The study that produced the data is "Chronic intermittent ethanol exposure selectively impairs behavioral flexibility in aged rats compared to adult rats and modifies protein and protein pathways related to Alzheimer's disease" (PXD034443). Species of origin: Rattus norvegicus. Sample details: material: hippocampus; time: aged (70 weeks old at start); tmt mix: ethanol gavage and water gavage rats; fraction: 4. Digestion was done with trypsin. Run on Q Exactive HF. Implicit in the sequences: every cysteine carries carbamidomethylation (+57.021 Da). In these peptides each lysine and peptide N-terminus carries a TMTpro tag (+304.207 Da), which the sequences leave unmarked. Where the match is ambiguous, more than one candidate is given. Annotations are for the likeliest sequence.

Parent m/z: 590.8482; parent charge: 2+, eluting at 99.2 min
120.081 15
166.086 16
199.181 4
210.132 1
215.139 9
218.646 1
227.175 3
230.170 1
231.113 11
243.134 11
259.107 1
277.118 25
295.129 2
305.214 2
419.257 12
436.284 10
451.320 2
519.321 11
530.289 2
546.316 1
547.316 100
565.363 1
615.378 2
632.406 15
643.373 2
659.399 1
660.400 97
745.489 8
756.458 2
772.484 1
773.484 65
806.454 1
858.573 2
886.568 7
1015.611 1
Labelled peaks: 166.086 [y1+ +F], 295.129 [y2+ +E], 419.257 [b1+ +N], 547.316 [b2+ +Q], 660.400 [b3+ +L], 773.484 [b4+ +L], 886.568 [b5+ +L], 1015.611 [b6+ +E], 277.118 [y2-H2O+], 530.289 [b2-NH3+], 643.373 [b3-NH3+], 756.458 [b4-NH3+], 519.321 [a2+], 632.406 [a3+], 745.489 [a4+], 858.573 [a5+], 199.181 [internal-LL-CO], 215.139 [internal-LE-CO], 227.175 [internal-LL], 243.134 [internal-LE], 120.081 [immonium F], 305.214 [intact tag]
Peptide: NQLLLEF - near certain, 99%
Mass error: -0.5 ppm
Share of listed intensity explained: 92%
Bonds covered: 6 of 6
Cleavage: one end was not made by the enzyme